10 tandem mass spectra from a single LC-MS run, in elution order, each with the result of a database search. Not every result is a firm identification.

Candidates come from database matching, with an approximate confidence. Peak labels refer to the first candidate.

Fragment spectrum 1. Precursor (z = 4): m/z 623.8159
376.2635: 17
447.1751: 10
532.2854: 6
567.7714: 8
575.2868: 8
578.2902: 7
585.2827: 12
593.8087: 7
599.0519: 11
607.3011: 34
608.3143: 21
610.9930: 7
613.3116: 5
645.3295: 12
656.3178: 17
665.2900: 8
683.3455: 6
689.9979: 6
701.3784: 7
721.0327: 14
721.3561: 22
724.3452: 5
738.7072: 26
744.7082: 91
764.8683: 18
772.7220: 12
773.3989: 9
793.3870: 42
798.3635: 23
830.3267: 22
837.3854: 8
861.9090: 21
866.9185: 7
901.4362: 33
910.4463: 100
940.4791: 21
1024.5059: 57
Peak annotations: 940.4791 (y(8)), 567.7714 (y(9)(2+) +H[Carbamidomethyl]), 764.8683 (y(13)(2+)), 793.3870 (y(14)(2+) +G), 861.9090 (y(15)(2+) +H), 910.4463 (y(16)(2+) +P), 607.3011 (y(16)(3+)), 1024.5059 (y(18)(2+) +DL), 683.3455 (y(18)(3+)), 721.0327 (y(19)(3+) +L), 744.7082 (y(20)(3+) +A), 901.4362 (y(16)-H2O(2+))
Peptide call: IM[Oxidation]ALDLPHGGHLSH[Carbamidomethyl]GYQTDTKK (20%); alternatively IM[Oxidation]ALDLPHGGH[Carbamidomethyl]LSHGYQTDTKK (10%)
The doubt is over which residue is modified.

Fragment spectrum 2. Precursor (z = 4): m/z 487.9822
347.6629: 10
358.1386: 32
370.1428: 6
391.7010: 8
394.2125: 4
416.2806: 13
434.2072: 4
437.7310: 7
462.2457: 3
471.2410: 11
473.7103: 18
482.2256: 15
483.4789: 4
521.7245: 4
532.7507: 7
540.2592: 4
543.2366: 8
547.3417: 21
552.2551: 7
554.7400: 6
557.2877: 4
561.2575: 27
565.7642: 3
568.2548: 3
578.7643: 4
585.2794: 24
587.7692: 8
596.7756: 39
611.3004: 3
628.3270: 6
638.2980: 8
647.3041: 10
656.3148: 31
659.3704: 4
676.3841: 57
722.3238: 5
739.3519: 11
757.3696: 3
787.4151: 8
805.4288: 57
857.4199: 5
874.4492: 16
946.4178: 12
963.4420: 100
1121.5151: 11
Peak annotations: 963.4420 (y(7)), 482.2256 (y(7)(2+)), 532.7507 (y(8)(2+) +T), 1121.5151 (y(9) +G), 561.2575 (y(9)(2+)), 596.7756 (y(10)(2+) +A), 647.3041 (y(11)(2+) +T), 471.2410 (b(4)), 585.2794 (b(5) +N), 656.3148 (b(6) +A), 757.3696 (b(7) +T), 946.4178 (y(7)-NH3), 473.7103 (y(7)-NH3(2+)), 552.2551 (y(9)-H2O(2+)), 587.7692 (y(10)-H2O(2+)), 568.2548 (b(5)-NH3), 638.2980 (b(6)-H2O), 739.3519 (b(7)-H2O), 434.2072 (b(9)-H2O(2+)), 557.2877 (a(5)), 628.3270 (a(6)), 483.4789 (p-H2O(4+))
Peptide call: GHYLNATAGTC[Carbamidomethyl]E[Dehydrated]EM[Oxidation]IKR (15%); alternatively GHYLNATAGTC[Carbamidomethyl]E[Dehydrated]EM[Oxidation]LKR (15%); alternatively GHYLNATAGTC[Carbamidomethyl]EE[Dehydrated]M[Oxidation]IKR (15%)

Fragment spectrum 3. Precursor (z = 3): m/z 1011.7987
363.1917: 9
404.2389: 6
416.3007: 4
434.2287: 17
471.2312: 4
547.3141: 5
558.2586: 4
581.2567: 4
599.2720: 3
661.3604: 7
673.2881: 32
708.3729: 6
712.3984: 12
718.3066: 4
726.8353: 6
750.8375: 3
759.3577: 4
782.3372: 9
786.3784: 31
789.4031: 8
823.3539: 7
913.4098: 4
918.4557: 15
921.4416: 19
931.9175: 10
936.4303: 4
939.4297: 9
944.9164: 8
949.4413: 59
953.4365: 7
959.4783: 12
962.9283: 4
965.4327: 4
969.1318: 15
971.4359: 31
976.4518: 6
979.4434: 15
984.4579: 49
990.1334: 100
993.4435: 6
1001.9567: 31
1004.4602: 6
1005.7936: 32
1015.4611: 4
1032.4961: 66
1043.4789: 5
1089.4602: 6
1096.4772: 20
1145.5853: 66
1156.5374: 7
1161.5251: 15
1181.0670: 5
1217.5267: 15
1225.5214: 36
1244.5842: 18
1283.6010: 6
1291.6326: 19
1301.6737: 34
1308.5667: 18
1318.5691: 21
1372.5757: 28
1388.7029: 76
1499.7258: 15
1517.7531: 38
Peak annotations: 363.1917 (y(3) +ESK), 434.2287 (y(4) +A), 547.3141 (y(5) +L), 661.3604 (y(6) +N), 789.4031 (y(7) +Q), 918.4557 (y(8) +E), 1032.4961 (y(9) +N), 1145.5853 (y(10) +I), 1301.6737 (y(12) +GV), 1388.7029 (y(13) +S), 1517.7531 (y(14) +E), 1181.0670 (y(20)(2+)), 558.2586 (b(5)), 673.2881 (b(6) +D), 786.3784 (b(7) +L), 949.4413 (b(8) +Y), 1096.4772 (b(9) +M[Oxidation]), 1225.5214 (b(10) +E), 823.3539 (b(13)(2+) +M[Dioxidation]KE), 944.9164 (b(16)(2+) +SGV), 1015.4611 (y(9)-NH3), 1499.7258 (y(14)-H2O), 1161.5251 (b(10)-CH4SO), 921.4416 (a(8)), 1005.7936 (p-H2O(3+))
Peptide call: TREGNDLYM[Oxidation]EM[Dioxidation]KESGVINEQNLAESK (15%); alternatively TREGNDLYM[Oxidation]EM[Dioxidation]KESGVINEQNIAESK (15%)
Leucine and isoleucine cannot be told apart here.

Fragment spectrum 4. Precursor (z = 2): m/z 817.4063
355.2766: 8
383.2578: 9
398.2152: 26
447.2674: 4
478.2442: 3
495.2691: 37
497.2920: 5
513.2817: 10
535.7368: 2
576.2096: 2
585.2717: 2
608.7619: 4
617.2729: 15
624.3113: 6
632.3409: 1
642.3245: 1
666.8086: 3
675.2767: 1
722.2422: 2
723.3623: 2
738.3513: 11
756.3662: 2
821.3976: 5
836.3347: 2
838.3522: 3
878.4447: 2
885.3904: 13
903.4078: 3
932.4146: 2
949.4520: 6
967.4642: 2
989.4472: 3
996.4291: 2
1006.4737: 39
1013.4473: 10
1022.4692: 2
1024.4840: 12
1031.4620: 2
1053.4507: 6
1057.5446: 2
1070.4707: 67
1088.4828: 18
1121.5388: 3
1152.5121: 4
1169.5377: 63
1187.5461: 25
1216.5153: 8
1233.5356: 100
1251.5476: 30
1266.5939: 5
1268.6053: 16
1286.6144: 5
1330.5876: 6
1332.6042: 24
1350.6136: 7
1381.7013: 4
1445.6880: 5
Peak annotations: 513.2817 (y(5)), 642.3245 (y(6) +E), 756.3662 (y(7) +N), 903.4078 (y(8) +M[Oxidation]), 1031.4620 (y(9) +Q), 1088.4828 (y(10) +G), 1251.5476 (y(11) +Y), 1350.6136 (y(12) +V), 878.4447 (b(8)), 1121.5388 (b(10) +NE), 398.2152 (y(4)-H2O), 624.3113 (y(6)-H2O), 738.3513 (y(7)-H2O), 885.3904 (y(8)-H2O), 967.4642 (y(9)-CH4SO), 1013.4473 (y(9)-H2O), 1024.4840 (y(10)-CH4SO), 1070.4707 (y(10)-H2O), 535.7368 (y(10)-H2O(2+)), 1187.5461 (y(11)-CH4SO), 1233.5356 (y(11)-H2O), 617.2729 (y(11)-H2O(2+)), 1286.6144 (y(12)-CH4SO), 1332.6042 (y(12)-H2O), 666.8086 (y(12)-H2O(2+)), 1445.6880 (y(13)-H2O)
Peptide call: VALVYGQM[Oxidation]NEPP[Oxidation]GAR (70%)

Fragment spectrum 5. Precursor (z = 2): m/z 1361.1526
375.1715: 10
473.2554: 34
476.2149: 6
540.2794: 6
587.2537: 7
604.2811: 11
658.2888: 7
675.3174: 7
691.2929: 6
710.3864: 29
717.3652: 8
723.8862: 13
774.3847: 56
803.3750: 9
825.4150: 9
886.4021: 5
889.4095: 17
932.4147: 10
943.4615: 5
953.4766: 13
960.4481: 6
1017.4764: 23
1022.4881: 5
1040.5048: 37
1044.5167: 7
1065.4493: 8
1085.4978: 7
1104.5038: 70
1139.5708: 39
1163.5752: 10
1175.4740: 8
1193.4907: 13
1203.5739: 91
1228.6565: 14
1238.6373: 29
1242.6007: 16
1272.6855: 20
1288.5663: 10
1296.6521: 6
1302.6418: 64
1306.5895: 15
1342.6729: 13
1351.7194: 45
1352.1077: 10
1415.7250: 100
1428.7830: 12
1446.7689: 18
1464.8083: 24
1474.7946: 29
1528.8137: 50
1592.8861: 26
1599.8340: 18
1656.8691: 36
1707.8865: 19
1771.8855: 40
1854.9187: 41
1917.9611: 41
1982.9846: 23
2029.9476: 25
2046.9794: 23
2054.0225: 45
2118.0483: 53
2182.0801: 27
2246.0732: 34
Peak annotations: 717.3652 (y(6)), 774.3847 (y(7) +G), 889.4095 (y(8) +D), 960.4481 (y(9) +A), 1017.4764 (y(10) +G), 1104.5038 (y(11) +S), 1203.5739 (y(12) +V), 1302.6418 (y(13) +V), 1415.7250 (y(14) +L), 1528.8137 (y(15) +I), 1599.8340 (y(16) +A), 1656.8691 (y(17) +G), 1771.8855 (y(18) +D), 1065.4493 (b(10)), 1193.4907 (b(12) +GA), 1306.5895 (b(13) +I), 710.3864 (y(7)-CH4SO), 825.4150 (y(8)-CH4SO), 953.4766 (y(10)-CH4SO), 1040.5048 (y(11)-CH4SO), 1139.5708 (y(12)-CH4SO), 1238.6373 (y(13)-CH4SO), 1351.7194 (y(14)-CH4SO), 1464.8083 (y(15)-CH4SO), 943.4615 (y(19)-NH3(2+)), 932.4147 (b(9)-H2O), 1175.4740 (b(12)-H2O), 1288.5663 (b(13)-H2O)
Peptide call: NM[Dioxidation]ITGAAQMDGAILVVSGADGPM[Oxidation]PQTK (45%); alternatively NMITGAAQM[Dioxidation]DGAILVVSGADGPM[Oxidation]PQTK (35%)
The doubt is over which residue is modified.

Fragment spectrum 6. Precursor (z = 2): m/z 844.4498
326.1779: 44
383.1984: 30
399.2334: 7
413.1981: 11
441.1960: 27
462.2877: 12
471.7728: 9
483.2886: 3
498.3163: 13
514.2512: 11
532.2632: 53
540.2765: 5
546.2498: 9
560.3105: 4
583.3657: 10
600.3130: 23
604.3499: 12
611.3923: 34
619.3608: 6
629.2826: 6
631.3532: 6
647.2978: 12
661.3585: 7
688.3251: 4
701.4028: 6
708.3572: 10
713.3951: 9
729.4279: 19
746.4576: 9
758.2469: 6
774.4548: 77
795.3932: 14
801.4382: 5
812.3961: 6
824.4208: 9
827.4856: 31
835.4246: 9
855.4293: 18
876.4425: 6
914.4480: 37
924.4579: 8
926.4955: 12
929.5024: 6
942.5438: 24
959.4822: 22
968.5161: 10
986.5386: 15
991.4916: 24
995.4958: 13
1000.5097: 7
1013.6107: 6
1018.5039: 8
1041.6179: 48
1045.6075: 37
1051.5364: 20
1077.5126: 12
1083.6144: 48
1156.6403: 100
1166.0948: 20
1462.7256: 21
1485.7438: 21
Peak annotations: 532.2632 (y(5)), 647.2978 (y(6) +D), 914.4480 (y(9) +PAV), 1077.5126 (y(10) +Y), 611.3923 (b(7)), 774.4548 (b(8) +Y), 942.5438 (b(10) +PA), 471.7728 (b(10)(2+)), 1041.6179 (b(11) +V), 1156.6403 (b(12) +D), 514.2512 (y(5)-H2O), 629.2826 (y(6)-H2O), 746.4576 (a(8)), 441.1960 (internal-DPLD)
Peptide call: GLAAKGIYPAVDPLDST (90%)

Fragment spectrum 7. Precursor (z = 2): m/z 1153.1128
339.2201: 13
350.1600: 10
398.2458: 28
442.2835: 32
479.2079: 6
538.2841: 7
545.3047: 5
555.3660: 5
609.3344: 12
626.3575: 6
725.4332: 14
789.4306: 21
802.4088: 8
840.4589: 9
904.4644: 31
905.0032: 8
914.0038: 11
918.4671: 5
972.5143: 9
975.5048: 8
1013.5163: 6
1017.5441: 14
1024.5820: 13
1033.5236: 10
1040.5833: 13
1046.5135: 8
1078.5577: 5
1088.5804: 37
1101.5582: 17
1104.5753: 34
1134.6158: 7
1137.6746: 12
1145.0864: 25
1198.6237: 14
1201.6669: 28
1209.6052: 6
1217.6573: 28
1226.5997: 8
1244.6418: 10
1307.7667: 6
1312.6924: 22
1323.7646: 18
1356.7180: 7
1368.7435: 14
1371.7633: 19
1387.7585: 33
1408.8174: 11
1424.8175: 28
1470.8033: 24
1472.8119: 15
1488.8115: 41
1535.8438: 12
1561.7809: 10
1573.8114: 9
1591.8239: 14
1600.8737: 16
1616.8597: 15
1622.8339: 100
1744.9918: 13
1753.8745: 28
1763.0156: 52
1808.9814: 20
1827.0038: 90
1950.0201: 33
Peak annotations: no assignments
Peptide call: none found

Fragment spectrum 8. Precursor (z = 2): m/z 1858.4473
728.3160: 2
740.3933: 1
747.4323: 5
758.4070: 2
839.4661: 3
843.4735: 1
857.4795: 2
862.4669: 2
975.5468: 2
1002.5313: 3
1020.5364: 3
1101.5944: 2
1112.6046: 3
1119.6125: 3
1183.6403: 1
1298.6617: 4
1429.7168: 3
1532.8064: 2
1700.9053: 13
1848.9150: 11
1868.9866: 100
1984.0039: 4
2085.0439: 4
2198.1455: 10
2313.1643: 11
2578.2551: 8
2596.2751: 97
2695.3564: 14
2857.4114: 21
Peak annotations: 747.4323 (y(7)), 862.4669 (y(8) +D), 975.5468 (y(9) +L), 1112.6046 (y(10) +H), 1183.6403 (y(11) +A), 1532.8064 (y(14) +TTF), 1700.9053 (y(16) +PA), 1868.9866 (y(18) +PA), 1984.0039 (y(19) +D), 2085.0439 (y(20) +T), 2198.1455 (y(21) +L), 2313.1643 (y(22) +D), 2596.2751 (y(25) +PAD), 1298.6617 (y(25)(2+)), 2695.3564 (y(26) +V), 1429.7168 (y(27)(2+) +Y), 758.4070 (b(8)), 857.4795 (b(9) +V), 1020.5364 (b(10) +Y), 1119.6125 (b(11) +V), 2578.2551 (y(25)-H2O), 740.3933 (b(8)-H2O), 839.4661 (b(9)-H2O), 1002.5313 (b(10)-H2O), 1101.5944 (b(11)-H2O), 1848.9150 (p-H2O(2+))
Peptide call: GSITSIQAVYVPADDLTDPAPATTFAHLDATTVLSR selected as M+1 (90%)

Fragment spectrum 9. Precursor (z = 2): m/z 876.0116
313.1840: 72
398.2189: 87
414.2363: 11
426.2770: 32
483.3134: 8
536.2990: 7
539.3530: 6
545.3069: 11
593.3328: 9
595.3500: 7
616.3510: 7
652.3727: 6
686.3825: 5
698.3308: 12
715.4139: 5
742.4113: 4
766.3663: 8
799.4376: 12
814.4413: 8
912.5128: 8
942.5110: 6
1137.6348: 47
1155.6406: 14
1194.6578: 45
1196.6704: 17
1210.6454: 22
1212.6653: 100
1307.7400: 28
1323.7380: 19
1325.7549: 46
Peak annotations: 545.3069 (y(5)), 616.3510 (y(6) +A), 715.4139 (y(7) +V), 1155.6406 (y(11)), 1212.6653 (y(12) +G), 1325.7549 (y(13) +I), 313.1840 (b(3) +IAQ), 426.2770 (b(4) +I), 539.3530 (b(5) +I), 1137.6348 (y(11)-H2O), 1194.6578 (y(12)-H2O), 1307.7400 (y(13)-H2O)
Peptide call: IAQIIGP[Oxidation]VLDVAFPPGK (30%); alternatively IAQIIGPVLDVAFPP[Oxidation]GK (5%)
The doubt is over which residue is modified.

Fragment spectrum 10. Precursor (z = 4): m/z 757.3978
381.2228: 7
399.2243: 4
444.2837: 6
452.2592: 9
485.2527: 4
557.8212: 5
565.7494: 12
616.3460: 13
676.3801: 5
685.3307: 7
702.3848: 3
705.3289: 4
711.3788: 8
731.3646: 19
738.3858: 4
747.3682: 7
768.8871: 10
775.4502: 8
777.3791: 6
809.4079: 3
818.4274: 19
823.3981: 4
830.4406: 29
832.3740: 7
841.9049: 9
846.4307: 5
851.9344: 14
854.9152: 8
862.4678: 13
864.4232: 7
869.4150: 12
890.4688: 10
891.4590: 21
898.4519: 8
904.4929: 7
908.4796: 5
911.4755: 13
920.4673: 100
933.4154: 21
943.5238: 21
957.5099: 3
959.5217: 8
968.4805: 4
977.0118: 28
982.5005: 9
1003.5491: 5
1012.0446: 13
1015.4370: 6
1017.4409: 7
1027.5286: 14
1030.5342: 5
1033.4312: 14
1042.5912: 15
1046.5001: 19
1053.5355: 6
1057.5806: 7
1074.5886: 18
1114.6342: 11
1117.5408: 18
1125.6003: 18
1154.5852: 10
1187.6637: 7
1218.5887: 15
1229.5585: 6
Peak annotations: 959.5217 (y(8)), 920.4673 (y(16)(2+)), 977.0118 (y(17)(2+) +I), 1125.6003 (y(20)(2+) +IIA), 777.3791 (b(6)), 890.4688 (b(7) +I), 1003.5491 (b(8) +I), 1074.5886 (b(9) +A), 1187.6637 (b(10) +I), 823.3981 (b(21)(3+)), 854.9152 (y(15)-H2O(2+)), 968.4805 (y(17)-NH3(2+)), 862.4678 (a(7))
Peptide call: YKELQDIIAILGLDELSEEDRLTVAR with an aluminium ion in place of three protons (+23.958 Da); the site is not settled (40%)

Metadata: Species sampled: Arabidopsis thaliana. Experimental condition: strain: Col-0; time: 2.5 weeks growth; medium: soil, 16 hour photoperiod. The sample was digested using trypsin. What were the spectra measured on? Q Exactive.